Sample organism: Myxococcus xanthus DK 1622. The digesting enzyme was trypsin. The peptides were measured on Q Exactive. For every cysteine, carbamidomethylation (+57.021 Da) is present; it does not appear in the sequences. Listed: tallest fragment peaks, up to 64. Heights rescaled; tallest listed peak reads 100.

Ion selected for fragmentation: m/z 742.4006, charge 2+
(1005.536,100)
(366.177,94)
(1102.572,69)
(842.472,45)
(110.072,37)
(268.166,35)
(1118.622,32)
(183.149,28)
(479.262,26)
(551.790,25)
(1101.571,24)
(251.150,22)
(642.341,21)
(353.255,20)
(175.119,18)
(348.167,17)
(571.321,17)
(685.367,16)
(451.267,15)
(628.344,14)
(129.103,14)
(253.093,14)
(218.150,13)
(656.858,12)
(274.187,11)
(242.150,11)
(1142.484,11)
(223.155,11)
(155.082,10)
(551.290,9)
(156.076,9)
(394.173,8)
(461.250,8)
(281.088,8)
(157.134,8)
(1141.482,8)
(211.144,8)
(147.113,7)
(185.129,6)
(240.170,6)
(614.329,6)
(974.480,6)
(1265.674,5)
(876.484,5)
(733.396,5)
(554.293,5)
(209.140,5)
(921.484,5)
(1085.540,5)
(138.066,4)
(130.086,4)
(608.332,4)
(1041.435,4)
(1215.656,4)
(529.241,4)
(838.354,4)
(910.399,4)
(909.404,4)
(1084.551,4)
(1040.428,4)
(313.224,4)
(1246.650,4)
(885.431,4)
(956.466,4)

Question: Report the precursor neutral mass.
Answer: In daltons, 1482.787, from (m/z − 1.00728) × 2.

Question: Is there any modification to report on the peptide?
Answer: No, none to report.

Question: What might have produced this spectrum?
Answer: IDHLYVTAPVAER - 0.99

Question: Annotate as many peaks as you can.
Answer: 175.12 (y(1)), 571.32 (y(5)), 842.47 (y(8)), 1005.54 (y(9)), 1118.62 (y(10)), 628.34 (y(11)^2), 366.18 (b(3)), 479.26 (b(4)), 554.29 (y(5)-NH3), 348.17 (b(3)-H2O), 461.25 (b(4)-H2O), 451.27 (a(4)), 733.40 (parent-H2O^2), 223.16 (internal-HL-CO), 251.15 (internal-HL), 253.09 (internal-DH), 268.17 (internal-APV), 529.24 (internal-DHLY), 110.07 (immonium H)

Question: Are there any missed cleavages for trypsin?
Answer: No site was missed.

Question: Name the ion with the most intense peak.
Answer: The ion at m/z 1005.536 is y(9), corresponding to the last 9 residues (YVTAPVAER), charge 1+.

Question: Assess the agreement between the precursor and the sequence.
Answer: The calculated m/z is 742.3988, so the error is +2.4 ppm.